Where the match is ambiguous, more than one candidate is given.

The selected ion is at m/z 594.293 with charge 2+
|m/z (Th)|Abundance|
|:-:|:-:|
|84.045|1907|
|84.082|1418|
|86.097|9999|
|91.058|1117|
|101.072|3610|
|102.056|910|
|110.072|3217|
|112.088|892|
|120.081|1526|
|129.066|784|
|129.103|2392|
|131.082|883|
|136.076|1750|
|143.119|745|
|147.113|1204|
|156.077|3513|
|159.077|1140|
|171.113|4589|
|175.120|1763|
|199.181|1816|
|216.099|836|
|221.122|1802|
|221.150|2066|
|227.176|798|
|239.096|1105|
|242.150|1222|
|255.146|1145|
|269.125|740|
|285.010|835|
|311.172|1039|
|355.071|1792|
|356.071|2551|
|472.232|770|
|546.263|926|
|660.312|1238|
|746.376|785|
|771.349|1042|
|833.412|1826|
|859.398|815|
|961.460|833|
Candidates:
  LGASAQNYQVH (high)
Modifications: none
Formula: C51H78N16O17
Theoretical neutral mass: 1186.5731 Da
Share of listed intensity explained: 58%
Backbone bonds with an ion: 7 of 10
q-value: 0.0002
Measured neutral mass: 1186.571 Da
Order taken from the database: L1-G2, A5-Q6, Y8-Q9
Annotation: Imm-Q-NH3 (84.045), Imm-L/I (86.097), Imm-Q (101.072), Imm-H (110.072), internal-GA (129.066), internal-AS-CO (131.082), Imm-Y (136.076), a(2)+ (143.119), y(1)+ (156.077), internal-AS (159.077), b(2)+ (171.113), internal-GAS (216.099), b(3)+ (242.150), y(2)+ (255.146), b(4)-H2O+ (311.172), y(4)+ (546.263), y(5)+ (660.312), y(6)-NH3+ (771.349), y(7)+ (859.398)

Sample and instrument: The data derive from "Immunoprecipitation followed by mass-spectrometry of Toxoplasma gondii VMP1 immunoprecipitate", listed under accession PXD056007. Origin (species): Toxoplasma gondii RH. Sample conditions: strain: RH TIR1; material: tachyzoites grown in human foreskin fibroblasts; genotype: VMP1 auxin-inducible degron, HA-tagged; treatment: no auxin (IAA); time: 48 h post-infection; extract: anti-HA immunoprecipitate. The digest was prepared with trypsin. Mass spectrometer: Q Exactive HF. Fragmentation method: HCD.